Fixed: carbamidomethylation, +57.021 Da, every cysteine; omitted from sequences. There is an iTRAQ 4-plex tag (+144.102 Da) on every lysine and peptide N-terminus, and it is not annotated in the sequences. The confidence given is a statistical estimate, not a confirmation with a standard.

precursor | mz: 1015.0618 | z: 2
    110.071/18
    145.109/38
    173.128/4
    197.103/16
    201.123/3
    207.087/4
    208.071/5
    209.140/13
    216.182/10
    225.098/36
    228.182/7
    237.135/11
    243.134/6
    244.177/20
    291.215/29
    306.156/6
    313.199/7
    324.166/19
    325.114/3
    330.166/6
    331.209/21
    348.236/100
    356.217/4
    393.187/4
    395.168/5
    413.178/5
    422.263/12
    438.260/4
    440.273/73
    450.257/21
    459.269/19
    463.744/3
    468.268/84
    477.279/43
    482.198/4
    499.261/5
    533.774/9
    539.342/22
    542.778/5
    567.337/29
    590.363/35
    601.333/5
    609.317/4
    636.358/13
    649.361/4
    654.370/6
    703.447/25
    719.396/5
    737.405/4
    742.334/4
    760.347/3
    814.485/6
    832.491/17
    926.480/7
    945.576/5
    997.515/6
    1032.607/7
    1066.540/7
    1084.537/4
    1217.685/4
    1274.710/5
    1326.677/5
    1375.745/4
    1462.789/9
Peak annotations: Imm-H (110.071), whole tag (145.109), internal SL-CO (173.128), internal SH-CO (197.103), internal SL (201.123), internal SH-H2O (207.087), internal HV-CO (209.140), a1 (216.182), internal SH (225.098), internal HV (237.135), internal LE (243.134), b1 (244.177), y1 (291.215), internal SHV-H2O (306.156), b2-H2O (313.199), internal SHV (324.166), internal SLE (330.166), b2 (331.209), y2 (348.236), internal LEL (356.217), a3 (440.273), b3-H2O (450.257), y3-H2O (459.269), b9++ (463.744), b3 (468.268), y3 (477.279), b10++ (499.261), b11-H2O++ (533.774), a4 (539.342), b11++ (542.778), b4 (567.337), y4 (590.363), b5-H2O (636.358), b5 (654.370), y5 (703.447), b6-H2O (737.405), y6-H2O (814.485), y6 (832.491), b9 (926.480), y7 (945.576), b10 (997.515), y8 (1032.607), b11-H2O (1066.540), y11 (1217.685), y12 (1274.710), b13 (1326.677), y13 (1375.745), y14 (1462.789)
Candidate: VSHVSTGGGASLELLEGK
Confidence: high
Mods: only the fixed ones; Bond coverage: 16 of 17; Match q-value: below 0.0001; Residues the ladder does not order: none

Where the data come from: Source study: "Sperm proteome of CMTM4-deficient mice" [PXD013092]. Origin (species): Mus musculus. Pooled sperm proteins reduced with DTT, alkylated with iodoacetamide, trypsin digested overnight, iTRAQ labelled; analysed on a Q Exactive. Conditions of this sample: material: sperm; itraq mix: Cmtm4 knockout and wild type. Protein digestion was performed with trypsin. The peptides were measured on Q Exactive.